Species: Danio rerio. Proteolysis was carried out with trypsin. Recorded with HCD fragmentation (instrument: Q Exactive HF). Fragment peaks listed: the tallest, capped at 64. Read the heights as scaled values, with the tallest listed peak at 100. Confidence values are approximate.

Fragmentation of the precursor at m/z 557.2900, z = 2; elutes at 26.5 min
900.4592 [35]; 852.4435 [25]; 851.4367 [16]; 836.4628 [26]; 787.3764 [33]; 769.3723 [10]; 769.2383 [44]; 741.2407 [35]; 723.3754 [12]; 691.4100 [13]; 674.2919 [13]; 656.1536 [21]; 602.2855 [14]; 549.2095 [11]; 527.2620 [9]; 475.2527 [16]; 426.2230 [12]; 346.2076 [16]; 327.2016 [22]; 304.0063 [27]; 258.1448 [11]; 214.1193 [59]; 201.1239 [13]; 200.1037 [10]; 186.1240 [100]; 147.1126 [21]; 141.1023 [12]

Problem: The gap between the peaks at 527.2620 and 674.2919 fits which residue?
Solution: The gap equals 147.0299 and corresponds to methionine (M) with oxidation, which has a residue mass of 147.0354.

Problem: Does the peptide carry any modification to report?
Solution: Yes, it bears oxidation on M5.

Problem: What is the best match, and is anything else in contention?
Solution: NVILM[Oxidation]AHDGK (high)

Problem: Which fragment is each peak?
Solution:
| m/z | ion |
|---|---|
| 147.1126 | y1 |
| 186.1240 | a2 |
| 214.1193 | b2 |
| 327.2016 | b3 |
| 527.2620 | y5 |
| 674.2919 | y6 |
| 723.3754 | y7-CH4SO |
| 769.3723 | y7-H2O |
| 787.3764 | y7 |
| 836.4628 | y8-CH4SO |
| 900.4592 | y8 |